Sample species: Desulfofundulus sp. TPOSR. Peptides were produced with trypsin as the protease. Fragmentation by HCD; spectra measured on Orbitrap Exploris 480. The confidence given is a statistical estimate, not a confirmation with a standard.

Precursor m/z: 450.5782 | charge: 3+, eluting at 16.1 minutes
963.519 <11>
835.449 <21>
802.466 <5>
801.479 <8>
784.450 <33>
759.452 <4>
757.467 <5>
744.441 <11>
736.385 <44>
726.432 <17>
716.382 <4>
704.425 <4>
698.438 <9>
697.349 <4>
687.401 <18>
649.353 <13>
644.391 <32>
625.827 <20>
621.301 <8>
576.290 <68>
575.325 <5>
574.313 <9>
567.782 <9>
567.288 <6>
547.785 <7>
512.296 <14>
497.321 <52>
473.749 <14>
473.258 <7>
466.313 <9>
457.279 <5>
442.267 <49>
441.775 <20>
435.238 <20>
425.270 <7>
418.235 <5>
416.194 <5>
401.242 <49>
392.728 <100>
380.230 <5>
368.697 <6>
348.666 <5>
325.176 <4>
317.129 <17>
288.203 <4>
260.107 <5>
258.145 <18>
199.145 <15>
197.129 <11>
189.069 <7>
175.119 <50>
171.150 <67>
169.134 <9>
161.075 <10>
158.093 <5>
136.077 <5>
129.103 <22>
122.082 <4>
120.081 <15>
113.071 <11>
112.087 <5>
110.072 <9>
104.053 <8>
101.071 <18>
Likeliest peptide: VVGMQVSHSHIR
Probability: 99%
Monoisotopic mass: 1348.7034 Da | Precursor error: +6.9 ppm | Explained intensity: 43% | Source protein: Large ribosomal subunit protein bL28 (rpmB, A0A1M6KG55) | Measured neutral mass: 1348.713 Da
Assigned peaks:
mz,ion
101.071,imm. Q
104.053,imm. M
110.072,imm. H
112.087,imm. R-NH3
158.093,y1-NH3
171.150,a2
175.119,y1
199.145,b2
288.203,y2
317.129,internal GMQ
325.176,y5(2+)
368.697,y6(2+)
416.194,internal VGMQ
418.235,y7(2+)
425.270,y3
473.258,y8-H2O(2+)
473.749,y8-NH3(2+)
512.296,y4
547.785,y9(2+)
567.288,y10-H2O(2+)
567.782,y10-NH3(2+)
576.290,y10(2+)
625.827,y11(2+)
649.353,y5
736.385,y6
835.449,y7
963.519,y8